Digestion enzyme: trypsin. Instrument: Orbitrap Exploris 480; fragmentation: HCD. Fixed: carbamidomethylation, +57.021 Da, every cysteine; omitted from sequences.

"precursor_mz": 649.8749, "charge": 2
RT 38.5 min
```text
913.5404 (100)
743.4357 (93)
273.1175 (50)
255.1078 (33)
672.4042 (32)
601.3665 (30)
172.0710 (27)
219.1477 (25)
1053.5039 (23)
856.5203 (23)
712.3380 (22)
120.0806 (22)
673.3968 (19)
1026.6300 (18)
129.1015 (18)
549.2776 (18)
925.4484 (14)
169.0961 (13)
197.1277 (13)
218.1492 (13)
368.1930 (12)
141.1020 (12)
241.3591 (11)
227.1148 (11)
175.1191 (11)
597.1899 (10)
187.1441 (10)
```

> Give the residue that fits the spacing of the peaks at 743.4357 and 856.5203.
It works out to 113.0846, which fits leucine or isoleucine (L/I) (residue mass 113.0841).

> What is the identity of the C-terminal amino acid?
Lysine, written K.

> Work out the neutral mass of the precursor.
Mass (neutral) 1297.735 Da, computed as (m/z − 1.00728) × 2.

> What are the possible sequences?
GNTLGIAAGNVIAK (confidence 0.99)

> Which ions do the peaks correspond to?
218.1492 (y2), 601.3665 (y6), 672.4042 (y7), 743.4357 (y8), 856.5203 (y9), 913.5404 (y10), 1026.6300 (y11), 172.0710 (b2), 273.1175 (b3), 129.1015 (y1-H2O), 255.1078 (b3-H2O), 368.1930 (b4-H2O)

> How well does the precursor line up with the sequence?
Referenced to the computed m/z of 649.8750, the error is -0.1 ppm.